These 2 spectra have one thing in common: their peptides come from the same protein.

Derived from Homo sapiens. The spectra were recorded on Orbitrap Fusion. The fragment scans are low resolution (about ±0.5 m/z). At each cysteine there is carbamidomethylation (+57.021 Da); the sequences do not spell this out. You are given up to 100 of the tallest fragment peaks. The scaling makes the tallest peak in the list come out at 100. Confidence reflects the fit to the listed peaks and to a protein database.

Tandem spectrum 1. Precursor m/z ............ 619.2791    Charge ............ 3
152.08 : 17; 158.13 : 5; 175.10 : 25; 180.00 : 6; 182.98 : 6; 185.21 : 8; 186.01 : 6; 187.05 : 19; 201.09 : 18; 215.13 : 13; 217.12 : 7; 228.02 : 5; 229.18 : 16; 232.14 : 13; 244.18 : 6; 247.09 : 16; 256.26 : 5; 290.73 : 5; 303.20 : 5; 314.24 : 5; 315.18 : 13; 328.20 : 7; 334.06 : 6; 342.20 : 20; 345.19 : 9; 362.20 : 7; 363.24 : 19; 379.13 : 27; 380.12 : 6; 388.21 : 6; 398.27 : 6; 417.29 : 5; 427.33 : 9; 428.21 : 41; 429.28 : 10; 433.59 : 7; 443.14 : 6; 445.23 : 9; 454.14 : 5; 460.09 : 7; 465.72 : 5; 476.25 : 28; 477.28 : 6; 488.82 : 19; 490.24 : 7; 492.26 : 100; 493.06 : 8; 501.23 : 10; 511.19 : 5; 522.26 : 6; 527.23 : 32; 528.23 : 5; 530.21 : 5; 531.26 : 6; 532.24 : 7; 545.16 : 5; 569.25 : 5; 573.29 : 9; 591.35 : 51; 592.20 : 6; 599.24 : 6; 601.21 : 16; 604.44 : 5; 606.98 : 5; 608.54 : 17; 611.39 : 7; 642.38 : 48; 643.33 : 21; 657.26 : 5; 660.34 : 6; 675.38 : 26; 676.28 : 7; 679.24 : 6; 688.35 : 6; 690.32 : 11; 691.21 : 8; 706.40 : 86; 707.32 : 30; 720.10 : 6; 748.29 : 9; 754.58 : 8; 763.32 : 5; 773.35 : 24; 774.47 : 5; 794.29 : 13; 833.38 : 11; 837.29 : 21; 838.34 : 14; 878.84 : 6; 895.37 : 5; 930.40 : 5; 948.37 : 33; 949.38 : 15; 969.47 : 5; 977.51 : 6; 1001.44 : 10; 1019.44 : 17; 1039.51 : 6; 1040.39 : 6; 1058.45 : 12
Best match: LDLM[Oxidation]DAGTDAMDVLM[Oxidation]GR
Conf.: 0.99
Fragment annotation:
y1-17 158.13
y1 175.10
a2 201.09
y2-17 215.13
b2 229.18
y2 232.14
a3 314.24
b3 342.20
y3-17 362.20
y3 379.13
y3+i 380.12
b8^2 417.29
y4 492.26
y4+i 493.06
b10-18^2 501.23
y5-18 573.29
y5 591.35
y5+i 592.20
b6-18 657.26
b6 or y13-18^2 675.38
y6-18 688.35
y6 706.40
y6+i 707.32
b8 833.38
y7 837.29
y7+i 838.34
b9-18 930.40
b9 948.37
b9+i 949.38
b10-18 1001.44
b10 1019.44

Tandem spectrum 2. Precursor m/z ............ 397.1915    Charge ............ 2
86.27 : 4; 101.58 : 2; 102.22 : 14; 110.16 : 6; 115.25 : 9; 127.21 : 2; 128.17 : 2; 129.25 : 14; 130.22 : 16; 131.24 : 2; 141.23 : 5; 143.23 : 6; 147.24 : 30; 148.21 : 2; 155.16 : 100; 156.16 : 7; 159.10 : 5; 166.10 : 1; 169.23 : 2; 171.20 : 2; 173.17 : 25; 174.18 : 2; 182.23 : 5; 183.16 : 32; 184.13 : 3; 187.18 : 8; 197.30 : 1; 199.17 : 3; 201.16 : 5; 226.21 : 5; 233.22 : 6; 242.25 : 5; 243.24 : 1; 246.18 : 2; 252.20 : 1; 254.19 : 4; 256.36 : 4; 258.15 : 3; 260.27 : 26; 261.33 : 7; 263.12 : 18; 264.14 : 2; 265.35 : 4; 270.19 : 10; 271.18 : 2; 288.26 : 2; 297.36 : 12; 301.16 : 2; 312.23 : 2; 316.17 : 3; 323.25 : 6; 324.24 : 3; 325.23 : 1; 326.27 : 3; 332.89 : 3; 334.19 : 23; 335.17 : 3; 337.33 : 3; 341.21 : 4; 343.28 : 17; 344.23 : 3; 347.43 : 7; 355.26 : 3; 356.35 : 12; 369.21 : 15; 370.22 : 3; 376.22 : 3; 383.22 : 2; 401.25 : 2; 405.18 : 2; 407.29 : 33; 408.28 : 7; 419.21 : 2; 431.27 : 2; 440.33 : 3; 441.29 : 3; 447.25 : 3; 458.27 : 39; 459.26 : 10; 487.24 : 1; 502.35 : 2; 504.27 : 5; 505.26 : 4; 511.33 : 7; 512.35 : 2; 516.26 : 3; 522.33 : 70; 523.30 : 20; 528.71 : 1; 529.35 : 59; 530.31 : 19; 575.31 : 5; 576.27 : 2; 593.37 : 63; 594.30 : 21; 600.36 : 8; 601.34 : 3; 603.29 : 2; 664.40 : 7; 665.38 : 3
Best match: EAADM[Oxidation]LK
Conf.: 0.99
Fragment annotation:
a1 102.22
y1-18 129.25
y1-17 130.22
y1 147.24
a2 173.17
b2-18 183.16
b2 201.16
y2-18 242.25
b3-18 254.19
y2 260.27
y5^2 297.36
b4-18 369.21
b4-18+i 370.22
y3 407.29
y3+i 408.28
y4-18 504.27
b5-18 516.26
y4 522.33
y4+i 523.30
y5-18 575.31
y5-18+i 576.27
y5 593.37
y5+i 594.30
y6 664.40
y6+i 665.38

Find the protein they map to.
Dynamin-1-like protein (DNM1L, O00429).

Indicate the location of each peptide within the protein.
LDLMDAGTDAMDVLMGR (217-233), EAADMLK (712-718).

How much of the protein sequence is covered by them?
Sequence coverage: 24/736 residues, 3%.